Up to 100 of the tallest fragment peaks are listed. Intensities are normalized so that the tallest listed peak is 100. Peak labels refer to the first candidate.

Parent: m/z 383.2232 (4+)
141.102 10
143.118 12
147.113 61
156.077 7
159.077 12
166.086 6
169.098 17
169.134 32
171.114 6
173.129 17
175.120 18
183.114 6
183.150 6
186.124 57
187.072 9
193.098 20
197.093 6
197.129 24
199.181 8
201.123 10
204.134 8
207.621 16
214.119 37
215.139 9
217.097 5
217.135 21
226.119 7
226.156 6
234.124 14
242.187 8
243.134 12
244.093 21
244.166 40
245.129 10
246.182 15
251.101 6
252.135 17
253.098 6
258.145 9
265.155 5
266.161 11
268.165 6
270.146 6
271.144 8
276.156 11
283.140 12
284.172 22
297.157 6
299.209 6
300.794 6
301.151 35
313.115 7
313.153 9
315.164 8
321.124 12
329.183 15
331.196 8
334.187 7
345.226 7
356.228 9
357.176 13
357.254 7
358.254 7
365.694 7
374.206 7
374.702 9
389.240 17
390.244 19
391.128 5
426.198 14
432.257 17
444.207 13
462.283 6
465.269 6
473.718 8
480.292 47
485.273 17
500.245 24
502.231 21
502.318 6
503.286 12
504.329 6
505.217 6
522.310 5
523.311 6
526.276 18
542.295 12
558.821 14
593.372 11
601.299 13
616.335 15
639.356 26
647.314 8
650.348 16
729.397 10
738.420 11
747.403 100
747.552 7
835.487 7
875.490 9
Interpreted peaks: y1 147.113, y2 246.182, y4 503.286, y5 650.348, y6 747.403, y6^2 374.206, y7 875.490, y9^2 523.311, y10^2 558.821, y11^2 616.335, b2 171.114, b3 299.209, b4^2 207.621, b5 485.273, b6 542.295, y3-18 356.228, y6-18 729.397, y6-17^2 365.694, b3-18^2 141.102, b9-17^2 432.257, a2 143.118, N[+0.9840]AG internal 244.093, GKN[+0.9840] internal 301.151, KN[+0.9840]A internal 315.164, EQV internal 357.176, PFEQ internal 502.231, PFEQV internal 601.299
Best match: LGKN[+0.9840]AGLKPFEQVK
Confidence: secure
PTMs: deamidation on N4 | Share of listed intensity explained: 35% | Cleavages seen: 11 of 13 | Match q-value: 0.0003 | Protein: Long-chain-fatty-acid--CoA ligase 1 (Acsl1, P18163) | Position in protein: 642-655 | Species: Rattus norvegicus

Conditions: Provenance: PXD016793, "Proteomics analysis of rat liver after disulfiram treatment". This one is from Rattus norvegicus. Sample conditions: strain: Sprague-Dawley; material: liver; treatment: none (standard diet alone); dose: 0 mg/kg body weight; medium: standard diet; time: 12 weeks. Protein digestion was performed with trypsin. Instrument = Q Exactive; fragmentation = HCD.